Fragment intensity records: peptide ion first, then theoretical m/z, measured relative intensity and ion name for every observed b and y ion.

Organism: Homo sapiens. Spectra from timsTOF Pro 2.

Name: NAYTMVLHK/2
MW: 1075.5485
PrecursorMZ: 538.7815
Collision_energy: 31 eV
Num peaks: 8
349.151 25 b3
397.256 33 y3
627.365 24 y5
680.307 27 b6
728.412 32 y6
793.391 24 b7
891.476 100 y7
930.450 28 b8

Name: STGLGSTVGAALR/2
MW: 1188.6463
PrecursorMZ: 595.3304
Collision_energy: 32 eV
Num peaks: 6
586.367 28 y6
687.415 40 y7
774.447 100 y8
831.468 5 y9
944.552 54 y10
1001.574 43 y11

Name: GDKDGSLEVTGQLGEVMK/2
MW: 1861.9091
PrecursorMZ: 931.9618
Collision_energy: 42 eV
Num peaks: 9
278.153 47 y2
416.178 72 b4
560.231 100 b6
802.358 34 b8
861.450 23 y8
901.426 55 b9
962.498 75 y9
1190.609 42 y11
1585.770 53 b16

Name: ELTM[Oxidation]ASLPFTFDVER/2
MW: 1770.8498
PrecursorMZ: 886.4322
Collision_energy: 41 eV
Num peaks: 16
304.162 76 y2
344.182 41 b3
403.230 45 y3
491.217 44 b4
518.257 69 y4
562.254 91 b5
649.286 63 b6
665.325 40 y5
762.370 100 b7
766.373 46 y6
1010.494 64 y8
1123.578 41 y9
1210.610 76 y10
1281.647 74 y11
1428.683 46 y12
1529.730 49 y13

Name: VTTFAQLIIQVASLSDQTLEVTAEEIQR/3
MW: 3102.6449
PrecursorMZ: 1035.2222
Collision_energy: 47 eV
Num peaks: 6
761.419 64 b7
809.900 67 y14 2+
987.587 46 b9
1074.543 79 y9
1115.646 100 b10
1618.792 43 y14

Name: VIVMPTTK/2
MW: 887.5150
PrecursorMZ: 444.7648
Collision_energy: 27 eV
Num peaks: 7
213.160 7 b2
312.228 73 b3
446.261 79 y4
540.321 95 b5
577.301 50 y5
676.370 100 y6
789.454 50 y7